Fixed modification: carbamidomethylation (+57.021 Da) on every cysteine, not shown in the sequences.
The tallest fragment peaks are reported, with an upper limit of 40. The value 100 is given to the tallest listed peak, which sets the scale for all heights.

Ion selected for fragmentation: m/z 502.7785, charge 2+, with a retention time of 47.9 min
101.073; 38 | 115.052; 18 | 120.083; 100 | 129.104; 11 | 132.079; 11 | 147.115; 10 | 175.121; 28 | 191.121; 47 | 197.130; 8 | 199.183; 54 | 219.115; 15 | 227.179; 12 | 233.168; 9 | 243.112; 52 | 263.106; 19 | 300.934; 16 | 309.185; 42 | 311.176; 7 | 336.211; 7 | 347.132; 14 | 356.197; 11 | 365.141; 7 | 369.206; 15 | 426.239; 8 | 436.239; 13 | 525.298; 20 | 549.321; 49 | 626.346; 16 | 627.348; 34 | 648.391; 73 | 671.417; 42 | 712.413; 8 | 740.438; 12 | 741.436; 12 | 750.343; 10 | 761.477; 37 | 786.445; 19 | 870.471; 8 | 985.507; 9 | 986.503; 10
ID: AFDPSQLVK
Assignment confidence: 90%
Calculated mass: 1003.5338 Da; Explained intensity: 32%; Bond coverage: 3 of 8; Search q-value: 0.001; From protein: Exodeoxyribonuclease 7 large subunit (xseA, A0AAW9K1D2); Species: Carnobacterium maltaromaticum; Neutral mass: 1003.542 Da; Stretches of unproven order: A1-F2, P4-V8
Peak identities: 120.08 [imm(F)] | 191.12 [a2] | 671.42 [y6] | 101.07 [imm(Q)] | 786.45 [y7] | 219.12 [b2] | 129.10 [y1-H2O] | 147.12 [y1] | 426.24 [internal PSQL] | 336.21 [y6++]
Likely co-fragmented peptide: GGQIVLNFR/2 at m/z 502.30, with 115.05 [b2] | 175.12 [y1] | 243.11 [b3] | 356.20 [b4] | 436.24 [y3] | 549.32 [y4] | 648.39 [y5] | 761.48 [y6]

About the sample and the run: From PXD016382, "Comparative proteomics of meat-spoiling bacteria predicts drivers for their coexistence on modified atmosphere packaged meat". Peptides were produced with trypsin as the protease. Fragmentation by HCD; spectra measured on Q Exactive HF-X.